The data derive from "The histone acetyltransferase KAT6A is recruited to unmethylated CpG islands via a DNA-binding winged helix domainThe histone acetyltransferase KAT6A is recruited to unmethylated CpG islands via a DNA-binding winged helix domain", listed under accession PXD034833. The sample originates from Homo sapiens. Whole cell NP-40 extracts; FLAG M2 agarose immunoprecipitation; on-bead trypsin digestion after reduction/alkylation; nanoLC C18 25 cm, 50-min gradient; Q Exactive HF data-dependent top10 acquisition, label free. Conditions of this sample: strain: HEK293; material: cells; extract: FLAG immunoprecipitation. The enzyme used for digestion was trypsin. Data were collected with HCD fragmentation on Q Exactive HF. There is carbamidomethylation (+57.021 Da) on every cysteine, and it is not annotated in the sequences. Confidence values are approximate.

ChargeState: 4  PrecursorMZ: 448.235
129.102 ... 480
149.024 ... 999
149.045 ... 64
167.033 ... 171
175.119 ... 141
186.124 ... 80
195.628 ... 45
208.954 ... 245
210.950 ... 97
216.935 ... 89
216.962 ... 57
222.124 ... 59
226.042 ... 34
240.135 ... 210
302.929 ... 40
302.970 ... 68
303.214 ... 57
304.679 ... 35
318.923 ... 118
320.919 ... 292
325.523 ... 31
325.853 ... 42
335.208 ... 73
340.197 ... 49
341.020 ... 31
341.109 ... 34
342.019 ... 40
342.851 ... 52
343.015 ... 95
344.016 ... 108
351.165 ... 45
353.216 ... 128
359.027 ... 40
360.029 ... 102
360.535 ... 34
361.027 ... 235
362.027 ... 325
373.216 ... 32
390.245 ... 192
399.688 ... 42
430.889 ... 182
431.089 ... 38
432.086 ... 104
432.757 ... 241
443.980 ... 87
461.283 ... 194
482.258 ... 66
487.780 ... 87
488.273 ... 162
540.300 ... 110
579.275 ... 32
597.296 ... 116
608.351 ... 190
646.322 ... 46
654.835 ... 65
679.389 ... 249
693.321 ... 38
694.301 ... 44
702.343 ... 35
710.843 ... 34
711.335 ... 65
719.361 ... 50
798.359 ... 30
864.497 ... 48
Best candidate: (pyro)-QKIEDNSQGKAFASKR (99%)
Modified residues: cyclisation to pyroglutamate on the N-terminus | Share of listed intensity explained: 42% | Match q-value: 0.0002 | Neutral mass: 1788.911 Da
Assigned peaks: {"679.389": "y6", "432.757": "y8++", "240.135": "b2", "461.283": "y4", "390.245": "y3", "608.351": "y5", "488.273": "y9-NH3++", "175.119": "y1", "353.216": "b3", "597.296": "b5", "540.300": "y10++", "443.980": "parent-NH3++++", "487.780": "y9-H2O++", "186.124": "internal GK", "335.208": "b3-H2O", "482.258": "b4", "711.335": "b6", "654.835": "y12++", "222.124": "b2-H2O", "303.214": "y2", "719.361": "y13++", "340.197": "y6++", "864.497": "y8", "646.322": "y12-NH3++", "195.628": "y3++", "694.301": "b6-NH3", "399.688": "b7++", "693.321": "b6-H2O", "304.679": "y5++", "360.535": "y10+++", "710.843": "y13-NH3++", "373.216": "y3-NH3", "579.275": "b5-H2O", "798.359": "b7"}